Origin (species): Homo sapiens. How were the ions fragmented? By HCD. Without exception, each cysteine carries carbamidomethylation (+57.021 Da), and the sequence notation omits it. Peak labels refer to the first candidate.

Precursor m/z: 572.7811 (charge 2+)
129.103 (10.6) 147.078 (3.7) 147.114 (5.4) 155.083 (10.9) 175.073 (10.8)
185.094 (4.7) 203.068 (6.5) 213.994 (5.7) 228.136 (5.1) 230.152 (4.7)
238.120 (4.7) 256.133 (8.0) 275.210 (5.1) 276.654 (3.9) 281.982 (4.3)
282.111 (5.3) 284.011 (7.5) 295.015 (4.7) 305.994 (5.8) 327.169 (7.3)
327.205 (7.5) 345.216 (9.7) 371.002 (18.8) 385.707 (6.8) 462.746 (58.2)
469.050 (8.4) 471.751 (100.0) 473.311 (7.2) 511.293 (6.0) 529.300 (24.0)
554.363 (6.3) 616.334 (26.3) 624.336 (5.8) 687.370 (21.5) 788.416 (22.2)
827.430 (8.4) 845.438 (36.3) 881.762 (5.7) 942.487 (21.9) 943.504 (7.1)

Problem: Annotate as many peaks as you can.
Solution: y1+ at 147.11 | y3+ at 345.22 | y5+ at 529.30 | y6+ at 616.33 | y7+ at 687.37 | y8+ at 788.42 | y9+ at 845.44 | y10+ at 942.49 | y10++ at 471.75 | b2+ at 203.07 | y1-H2O+ at 129.10 | y2-H2O+ at 230.15 | y3-H2O+ at 327.21 | y5-H2O+ at 511.29 | y8-H2O++ at 385.71 | y9-H2O+ at 827.43 | y10-H2O++ at 462.75 | b3-H2O+ at 282.11 | a2+ at 175.07 | internal-PG at 155.08 | internal-SP at 185.09 | internal-PGTA at 327.17

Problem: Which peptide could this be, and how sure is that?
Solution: DSPGTASPSPTK
Reliability: confident, 99%
Runners-up: none in contention

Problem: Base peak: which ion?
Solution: mz=471.751; ion=y10++; description=the last 10 residues (PGTASPSPTK), charge 2+

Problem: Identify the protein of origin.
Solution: BTB/POZ domain-containing protein KCTD3 (KCTD3, Q9Y597), residues 785 to 796.

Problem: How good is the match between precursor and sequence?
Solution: m/z (calc) = 572.7777; error = +6.0 ppm.